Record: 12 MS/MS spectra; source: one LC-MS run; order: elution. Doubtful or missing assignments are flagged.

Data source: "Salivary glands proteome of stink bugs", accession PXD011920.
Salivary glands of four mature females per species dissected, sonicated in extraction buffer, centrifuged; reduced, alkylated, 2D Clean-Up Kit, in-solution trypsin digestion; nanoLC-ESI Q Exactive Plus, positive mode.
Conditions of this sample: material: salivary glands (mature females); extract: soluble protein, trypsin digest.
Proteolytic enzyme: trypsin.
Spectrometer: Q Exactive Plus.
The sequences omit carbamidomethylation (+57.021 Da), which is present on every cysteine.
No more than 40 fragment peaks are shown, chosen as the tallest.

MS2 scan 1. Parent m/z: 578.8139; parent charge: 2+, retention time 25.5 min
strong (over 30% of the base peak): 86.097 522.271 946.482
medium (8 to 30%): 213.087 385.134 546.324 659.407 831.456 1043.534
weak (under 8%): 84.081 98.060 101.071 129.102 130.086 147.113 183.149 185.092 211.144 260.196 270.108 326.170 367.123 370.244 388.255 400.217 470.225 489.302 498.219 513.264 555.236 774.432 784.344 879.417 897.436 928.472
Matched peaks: nothing assigned
Possible identities: not identified

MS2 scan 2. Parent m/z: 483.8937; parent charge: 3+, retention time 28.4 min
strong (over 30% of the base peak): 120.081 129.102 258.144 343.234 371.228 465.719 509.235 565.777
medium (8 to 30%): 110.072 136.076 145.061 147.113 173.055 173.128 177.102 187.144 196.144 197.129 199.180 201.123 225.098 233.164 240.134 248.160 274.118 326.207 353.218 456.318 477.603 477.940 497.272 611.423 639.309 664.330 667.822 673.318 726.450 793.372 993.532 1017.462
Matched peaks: 147.113 y1 +K; 664.330 y6; 793.372 y7 +E; 465.719 y8^2 +H; 1017.462 y9 +S; 509.235 y9^2; 565.777 y10^2 +I; 639.309 y11^2 +F; 667.822 y12^2 +G; 173.055 b2 +N(deam)G; 129.102 y1-H2O; 145.061 a2; 110.072 Imm-H; 120.081 Imm-F
Possible identities:
  N(deam)GFISHEEFSGPK 0.98
Bonds covered: 8 of 12

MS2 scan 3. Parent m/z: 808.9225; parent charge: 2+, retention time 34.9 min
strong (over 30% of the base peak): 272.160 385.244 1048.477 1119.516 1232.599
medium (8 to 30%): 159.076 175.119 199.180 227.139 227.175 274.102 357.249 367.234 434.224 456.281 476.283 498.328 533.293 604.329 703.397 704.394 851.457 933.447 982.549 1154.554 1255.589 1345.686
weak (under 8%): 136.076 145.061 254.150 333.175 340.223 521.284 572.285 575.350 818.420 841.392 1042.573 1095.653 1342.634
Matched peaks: 333.175 y3 +GEK; 434.224 y4 +T; 533.293 y5 +V; 604.329 y6 +A; 703.397 y7 +V; 818.420 y8 +D; 933.447 y9 +D; 1048.477 y10 +D; 1119.516 y11 +A; 1232.599 y12 +L; 1345.686 y13 +I; 159.076 b2 +SA; 272.160 b3 +L; 385.244 b4 +I; 498.328 b5 +L; 254.150 b3-H2O; 367.234 b4-H2O; 357.249 a4; 199.180 LI-CO internal; 227.175 LI internal
Possible identities:
  SALILADDDVAVTGEK 0.99
Bonds covered: 12 of 15

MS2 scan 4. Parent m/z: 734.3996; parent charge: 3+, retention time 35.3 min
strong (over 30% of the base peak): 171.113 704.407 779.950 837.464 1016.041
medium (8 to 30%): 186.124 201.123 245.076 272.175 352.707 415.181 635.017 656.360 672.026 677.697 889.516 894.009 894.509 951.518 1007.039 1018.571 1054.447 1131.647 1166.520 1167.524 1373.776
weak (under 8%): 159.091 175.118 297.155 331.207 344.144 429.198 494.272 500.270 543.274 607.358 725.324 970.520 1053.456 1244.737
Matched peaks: 175.118 y1 +R; 331.207 y3 +VG; 494.272 y4 +Y; 607.358 y5 +L; 704.407 y6 +P; 352.707 y6^2; 889.516 y8 +GK; 1018.571 y9 +E; 1131.647 y10 +I; 1244.737 y11 +L; 1373.776 y12 +E; 779.950 y14^2 +GK; 837.464 y15^2 +N(deam); 894.009 y16^2 +L; 951.518 y17^2 +D; 1016.041 y18^2 +E; 677.697 y18^3; 171.113 b2 +AV; 415.181 b4 +ED; 1007.039 y18-H2O^2; 186.124 GK internal; 245.076 ED internal; 344.144 VED internal; 894.509 y16^2 M+1
Possible identities:
  AVEDLN(deam)GKELIEGKPLYVGR 0.99
Bonds covered: 15 of 19

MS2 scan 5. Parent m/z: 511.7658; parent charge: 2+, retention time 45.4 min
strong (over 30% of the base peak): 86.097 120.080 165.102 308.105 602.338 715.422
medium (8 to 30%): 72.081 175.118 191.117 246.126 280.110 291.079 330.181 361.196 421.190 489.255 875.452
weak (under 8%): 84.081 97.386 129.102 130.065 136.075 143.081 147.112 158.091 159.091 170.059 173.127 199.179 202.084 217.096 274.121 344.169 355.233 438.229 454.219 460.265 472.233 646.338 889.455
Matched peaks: 175.118 y1 +R; 361.196 y2 +W; 489.255 y3 +Q; 602.338 y4 +L; 715.422 y5 +L; 875.452 y6 +C; 438.229 y6^2; 308.105 b2 +FC; 421.190 b3 +L; 158.091 y1-NH3; 344.169 y2-NH3; 472.233 y3-NH3; 280.110 a2; 246.126 CL-CO internal; 274.121 CL internal; 355.233 LLQ internal; 86.097 Imm-L/I; 120.080 Imm-F; 159.091 Imm-W
Possible identities:
  FCLLQWR 0.99
Bonds covered: 6 of 6

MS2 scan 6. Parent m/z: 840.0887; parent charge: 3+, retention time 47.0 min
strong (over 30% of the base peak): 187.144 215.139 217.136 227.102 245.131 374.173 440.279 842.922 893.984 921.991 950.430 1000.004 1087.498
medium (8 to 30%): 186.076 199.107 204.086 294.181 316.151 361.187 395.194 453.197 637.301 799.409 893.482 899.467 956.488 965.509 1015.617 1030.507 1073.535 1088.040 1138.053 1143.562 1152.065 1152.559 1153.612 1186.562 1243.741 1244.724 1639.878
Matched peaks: 1015.617 y9; 893.482 y17^2; 921.991 y18^2 +G; 965.509 y19^2 +S; 1152.065 y22^2 +EDE; 215.139 b2 +TI; 187.144 a2; 893.984 y17^2 M+1; 1152.559 y22^2 M+1
Possible identities:
  TIEDESGPSGDSVDINTALKEVLK via the M+1 peak 0.90
Bonds covered: 5 of 23

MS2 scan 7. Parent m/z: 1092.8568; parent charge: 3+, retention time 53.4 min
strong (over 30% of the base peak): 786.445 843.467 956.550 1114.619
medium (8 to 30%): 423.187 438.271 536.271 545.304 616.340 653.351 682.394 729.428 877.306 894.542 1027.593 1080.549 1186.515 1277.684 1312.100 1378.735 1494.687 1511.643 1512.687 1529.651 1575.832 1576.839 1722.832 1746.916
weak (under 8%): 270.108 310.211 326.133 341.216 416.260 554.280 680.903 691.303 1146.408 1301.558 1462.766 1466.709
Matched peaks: 416.260 y3 +QIR; 545.304 y4 +E; 616.340 y5 +A; 729.428 y6 +L; 786.445 y7 +G; 843.467 y8 +G; 956.550 y9 +I; 1027.593 y10 +A; 1114.619 y11 +S; 1277.684 y12 +Y; 1378.735 y13 +T; 1746.916 y17; 1312.100 y24^2; 1466.709 y27^2 +PLV; 554.280 b5; 653.351 b6 +V; 1529.651 b13; 1494.687 b28^2; 326.133 b3-H2O; 423.187 b4-H2O; 536.271 b5-H2O; 1511.643 b13-H2O; 270.108 DPG internal; 310.211 PLV internal; 341.216 IGGL internal
Possible identities:
  EVDPLVYNMSHEDPGDVTYSAIGGLAEQIR via the M+1 peak 0.99
Bonds covered: 16 of 29

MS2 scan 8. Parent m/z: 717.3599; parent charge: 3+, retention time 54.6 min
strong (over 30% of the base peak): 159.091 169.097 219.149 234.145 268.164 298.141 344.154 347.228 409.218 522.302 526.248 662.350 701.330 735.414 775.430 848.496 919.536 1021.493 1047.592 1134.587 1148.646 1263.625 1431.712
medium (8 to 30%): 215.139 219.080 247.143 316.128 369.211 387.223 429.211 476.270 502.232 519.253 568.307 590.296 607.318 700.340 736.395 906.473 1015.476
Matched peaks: 234.145 y2 +SK; 347.228 y3 +L; 476.270 y4 +E; 662.350 y5 +W; 775.430 y6 +L; 906.473 y7 +M; 1021.493 y8 +D; 1134.587 y9 +I; 1263.625 y10 +E; 1431.712 y12 +PA; 247.143 b2 +FV; 519.253 b5 +TGN; 590.296 b6 +A; 1015.476 b10; 502.232 b5-NH3; 700.340 b7-H2O; 701.330 b7-NH3; 219.149 a2; 169.097 PA internal; 298.141 PAE internal; 316.128 WE internal; 344.154 TGNA internal; 429.211 LWE internal; 526.248 PAEID internal; 159.091 Imm-W
Possible identities:
  FVTGNAQPAEIDMLWELSK via the M+1 peak 0.99
Bonds covered: 13 of 18

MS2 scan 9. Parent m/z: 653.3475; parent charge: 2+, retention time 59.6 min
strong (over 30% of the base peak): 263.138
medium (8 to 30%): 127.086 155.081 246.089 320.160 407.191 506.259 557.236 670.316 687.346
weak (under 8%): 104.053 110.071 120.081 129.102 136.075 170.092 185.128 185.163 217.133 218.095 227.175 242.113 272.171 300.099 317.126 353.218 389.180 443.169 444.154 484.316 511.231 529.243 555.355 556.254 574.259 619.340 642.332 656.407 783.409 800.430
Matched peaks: 263.138 y2 +PF; 320.160 y3 +G; 407.191 y4 +S; 506.259 y5 +V; 619.340 y6 +L; 246.089 b2 +NM; 317.126 b3 +A; 574.259 b6 +SGL; 687.346 b7 +L; 800.430 b8 +L; 389.180 y4-H2O; 300.099 b3-NH3; 443.169 b5-H2O; 444.154 b5-NH3; 556.254 b6-H2O; 557.236 b6-NH3; 670.316 b7-NH3; 783.409 b8-NH3; 218.095 a2; 127.086 GP-CO internal; 155.081 GP internal; 227.175 LL internal; 242.113 SGP internal; 104.053 Imm-M; 120.081 Imm-F
Possible identities:
  NMASGLLLVSGPF 0.99
Bonds covered: 8 of 12

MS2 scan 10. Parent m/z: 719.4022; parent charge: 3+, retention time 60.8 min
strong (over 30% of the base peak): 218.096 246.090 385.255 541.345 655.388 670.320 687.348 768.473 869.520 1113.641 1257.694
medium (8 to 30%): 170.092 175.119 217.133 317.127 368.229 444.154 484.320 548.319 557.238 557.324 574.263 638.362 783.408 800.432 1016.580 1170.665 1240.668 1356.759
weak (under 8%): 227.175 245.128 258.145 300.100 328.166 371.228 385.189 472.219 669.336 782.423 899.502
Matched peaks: nothing assigned
Possible identities: no reliable match

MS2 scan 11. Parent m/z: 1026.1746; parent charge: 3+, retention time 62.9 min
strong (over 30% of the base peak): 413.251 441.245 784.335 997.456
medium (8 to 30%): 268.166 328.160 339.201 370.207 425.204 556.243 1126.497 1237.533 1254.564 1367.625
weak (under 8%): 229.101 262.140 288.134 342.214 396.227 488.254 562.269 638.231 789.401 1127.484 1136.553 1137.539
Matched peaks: 262.140 y2 +DK; 425.204 y3 +Y; 556.243 y4 +M; 784.335 y6 +PM; 997.456 y9 +GGV; 1126.497 y10 +E; 1254.564 y11 +Q; 1367.625 y12 +I; 328.160 b5; 441.245 b6 +I; 1237.533 y11-NH3; 413.251 a6; 229.101 PM internal; 268.166 GIP internal; 339.201 AGIP internal; 638.231 PMMYD internal
Possible identities:
  AGAAGIPAFYTPTAFGTLIQEGGVPMMYDK via the M+2 peak 0.90
Bonds covered: 10 of 29

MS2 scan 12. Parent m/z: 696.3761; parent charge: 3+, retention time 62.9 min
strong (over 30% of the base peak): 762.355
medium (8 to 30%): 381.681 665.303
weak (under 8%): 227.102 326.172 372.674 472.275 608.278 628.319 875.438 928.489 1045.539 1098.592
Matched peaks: 608.278 y6; 665.303 y7 +G; 762.355 y8 +P; 381.681 y8^2; 875.438 y9 +L; 1045.539 y11 +GL; 472.275 b5; 1098.592 b11; 372.674 y8-H2O^2; 227.102 PE internal; 326.172 PEV internal
Possible identities:
  TSLGLPEVMLGLLPGSGGTMR via the M+1 peak 0.90
Bonds covered: 7 of 20